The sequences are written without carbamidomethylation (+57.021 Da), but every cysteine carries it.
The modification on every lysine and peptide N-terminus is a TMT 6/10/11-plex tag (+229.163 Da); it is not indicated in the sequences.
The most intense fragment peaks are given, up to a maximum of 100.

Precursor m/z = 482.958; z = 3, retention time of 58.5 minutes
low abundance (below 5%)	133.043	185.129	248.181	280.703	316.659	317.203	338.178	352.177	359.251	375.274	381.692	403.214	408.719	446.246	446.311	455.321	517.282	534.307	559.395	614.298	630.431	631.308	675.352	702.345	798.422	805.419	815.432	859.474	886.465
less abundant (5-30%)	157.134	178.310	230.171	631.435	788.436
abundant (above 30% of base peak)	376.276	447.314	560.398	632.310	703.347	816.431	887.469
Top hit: SEADALAIAK
Posterior probability: 0.99
Not ruled out: n/a
Calculated monoisotopic mass: 1445.8495 Da
Measured neutral mass: 1445.852 Da
Order taken from the database: none
Fragment annotation:
| m/z | ion |
|---|---|
| 157.134 | internal-AL-CO |
| 185.129 | internal-AL |
| 230.171 | intact tag |
| 280.703 | y(3)(2+) |
| 317.203 | b(1) |
| 359.251 | y(1)-NH3 |
| 376.276 | y(1) |
| 446.246 | b(2) |
| 447.314 | y(2) |
| 517.282 | b(3) |
| 560.398 | y(3) |
| 614.298 | b(4)-H2O |
| 631.435 | y(4) |
| 632.310 | b(4) |
| 675.352 | a(5) |
| 703.347 | b(5) |
| 788.436 | a(6) |
| 798.422 | b(6)-H2O |
| 816.431 | b(6) |
| 859.474 | a(7) |
| 887.469 | b(7) |

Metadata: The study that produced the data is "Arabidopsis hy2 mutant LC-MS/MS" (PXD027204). Sample origin: Arabidopsis thaliana. Experimental condition: strain: Col-4; material: seedlings; genotype: wild type; medium: half-strength Murashige and Skoog, 1% sucrose, agar; fraction: 5. The digesting enzyme was trypsin. Setup: Orbitrap Fusion Lumos, HCD.